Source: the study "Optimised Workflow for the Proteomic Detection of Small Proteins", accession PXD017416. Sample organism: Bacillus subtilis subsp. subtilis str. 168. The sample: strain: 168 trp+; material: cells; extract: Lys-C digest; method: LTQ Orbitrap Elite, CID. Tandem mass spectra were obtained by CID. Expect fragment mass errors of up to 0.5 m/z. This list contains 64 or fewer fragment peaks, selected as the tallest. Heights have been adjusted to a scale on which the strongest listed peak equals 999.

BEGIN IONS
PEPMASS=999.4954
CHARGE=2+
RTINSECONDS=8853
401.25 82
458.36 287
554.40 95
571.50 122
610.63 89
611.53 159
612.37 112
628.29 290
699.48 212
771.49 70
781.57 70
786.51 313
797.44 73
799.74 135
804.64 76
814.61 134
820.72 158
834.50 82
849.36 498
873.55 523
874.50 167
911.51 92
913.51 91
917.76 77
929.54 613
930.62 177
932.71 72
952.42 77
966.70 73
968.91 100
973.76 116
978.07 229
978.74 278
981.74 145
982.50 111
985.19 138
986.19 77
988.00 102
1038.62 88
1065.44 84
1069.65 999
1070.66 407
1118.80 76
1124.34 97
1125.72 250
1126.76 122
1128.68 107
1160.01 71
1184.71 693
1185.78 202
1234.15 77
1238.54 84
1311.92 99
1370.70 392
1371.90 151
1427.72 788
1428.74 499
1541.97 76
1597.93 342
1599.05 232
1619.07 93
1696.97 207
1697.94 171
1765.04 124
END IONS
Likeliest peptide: [Carbamidomethyl]-LMVGLGWDPVSSGGGFFSK [moderate, 65%]
Neutral mass: 1996.976 Da
Fragment assignments: b_3+ 401.25; b_4+ 458.36; b_5-NH3+ 554.40; b_5+ 571.50; y_7+ 699.48; y_8+ 786.51; b_7-NH3+ 797.44; y_16++ 799.74; b_7+ 814.61; y_17++ 849.36; y_9+ 873.55; y_9+ 13C 874.50; b_8-H2O+ 911.51; b_8+ 929.54; b_8+ 13C 930.62; y_11+ 1069.65; y_11+ 13C 1070.66; b_10+ 1125.72; b_10+ 13C 1126.76; y_12+ 1184.71; y_12+ 13C 1185.78; y_13+ 1370.70; y_14+ 1427.72; y_14+ 13C 1428.74; y_16+ 1597.93; y_16+ 13C 1599.05; y_17+ 1696.97; y_17+ 13C 1697.94; b_17+ 1765.04